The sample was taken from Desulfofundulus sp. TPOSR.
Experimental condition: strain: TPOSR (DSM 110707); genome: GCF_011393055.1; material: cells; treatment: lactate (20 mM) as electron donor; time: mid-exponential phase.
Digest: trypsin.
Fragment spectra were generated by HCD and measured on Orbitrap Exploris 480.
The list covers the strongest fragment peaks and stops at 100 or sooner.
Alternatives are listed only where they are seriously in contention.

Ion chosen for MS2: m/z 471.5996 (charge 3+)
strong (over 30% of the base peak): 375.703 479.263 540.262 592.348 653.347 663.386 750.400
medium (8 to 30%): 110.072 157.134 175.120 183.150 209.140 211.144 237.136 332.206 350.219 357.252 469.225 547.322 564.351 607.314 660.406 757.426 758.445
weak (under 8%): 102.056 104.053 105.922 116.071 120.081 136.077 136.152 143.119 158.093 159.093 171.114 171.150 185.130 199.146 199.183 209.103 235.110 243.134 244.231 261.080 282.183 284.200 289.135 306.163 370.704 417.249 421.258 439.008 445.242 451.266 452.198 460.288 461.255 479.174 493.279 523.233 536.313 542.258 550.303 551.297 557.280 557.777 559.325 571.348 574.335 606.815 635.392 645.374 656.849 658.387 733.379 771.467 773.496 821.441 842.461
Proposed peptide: HVIEIAPLAYMR, almost certain
Mods: none | Precursor mass error: +8.7 ppm | Matched intensity: 78% | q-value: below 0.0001 | From protein: PhoH-like protein (SAMN02745219_00054, A0A1M6A8M2) | Position in protein: 213-224 | Observed mass: 1411.777 Da | Order not fixed by the main ion series: H1-V2
Explained peaks:
175.120	y1
306.163	y2
469.225	y3
540.262	y4
653.347	y5
750.400	y6
375.703	y6²⁺
821.441	y7
237.136	b2
350.219	b3
479.263	b4
592.348	b5
663.386	b6
158.093	y1-NH3
289.135	y2-NH3
452.198	y3-NH3
523.233	y4-NH3
733.379	y6-NH3
332.206	b3-H2O
461.255	b4-H2O
574.335	b5-H2O
645.374	b6-H2O
209.140	a2
451.266	a4
564.351	a5
635.392	a6
157.134	internal IA-CO
183.150	internal PL-CO
185.130	internal IA
211.144	internal PL
235.110	internal AY
243.134	internal IE
282.183	internal IAP
102.056	imm(E)
104.053	imm(M)
110.072	imm(H)
136.077	imm(Y)